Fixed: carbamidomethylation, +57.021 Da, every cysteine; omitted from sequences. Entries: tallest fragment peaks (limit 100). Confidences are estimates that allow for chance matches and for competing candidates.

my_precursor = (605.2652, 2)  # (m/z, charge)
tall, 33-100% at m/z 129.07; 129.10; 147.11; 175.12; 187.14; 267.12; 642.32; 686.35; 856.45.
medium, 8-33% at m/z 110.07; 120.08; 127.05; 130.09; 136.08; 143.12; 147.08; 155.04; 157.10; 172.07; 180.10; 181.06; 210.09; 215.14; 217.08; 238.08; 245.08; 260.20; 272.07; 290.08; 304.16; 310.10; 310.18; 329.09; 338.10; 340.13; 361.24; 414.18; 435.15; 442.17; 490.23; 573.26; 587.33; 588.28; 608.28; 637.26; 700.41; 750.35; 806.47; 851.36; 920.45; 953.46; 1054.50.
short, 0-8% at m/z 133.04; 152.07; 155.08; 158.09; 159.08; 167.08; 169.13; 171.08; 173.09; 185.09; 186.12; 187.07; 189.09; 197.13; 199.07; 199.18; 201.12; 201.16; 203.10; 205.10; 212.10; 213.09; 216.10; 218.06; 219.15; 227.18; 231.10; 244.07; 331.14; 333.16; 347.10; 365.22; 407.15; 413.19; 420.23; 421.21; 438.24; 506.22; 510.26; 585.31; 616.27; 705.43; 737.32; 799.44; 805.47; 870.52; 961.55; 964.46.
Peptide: ECGILM(ox)GEER 0.99
Modified residues: oxidation on M6 | Elemental formula: C47H80N14O19S2 | Theoretical neutral mass: 1208.5166 Da | Error: -0.6 ppm | Order not shown by the fragments: E1-C2, G7-E8
Annotation: 686.35 = y6-CH4SO, 856.45 = y8-CH4SO, 175.12 = y1, 750.35 = y6, 490.23 = y4, 329.09 = b3-H2O, 573.26 = y5-CH4SO, 304.16 = y2, 637.26 = y5, 272.07 = b2-H2O, 920.45 = y8, 442.17 = b4-H2O, 290.08 = b2, 347.10 = b3, 158.09 = y1-NH3, 133.04 = imm(C(cam)), 799.44 = y7-CH4SO

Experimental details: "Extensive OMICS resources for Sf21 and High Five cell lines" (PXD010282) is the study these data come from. Species listed for the study: Spodoptera frugiperda and Trichoplusia ni. Conditions of this sample: strain: Sf21; material: cells; extract: tryptic peptides, high pH reversed-phase prefractionated; method: MaxQuant Andromeda peak list, HCD FTMS. The protease here was trypsin. Multiply charged fragments may be listed at their singly charged m/z, since the data were charge-deconvoluted.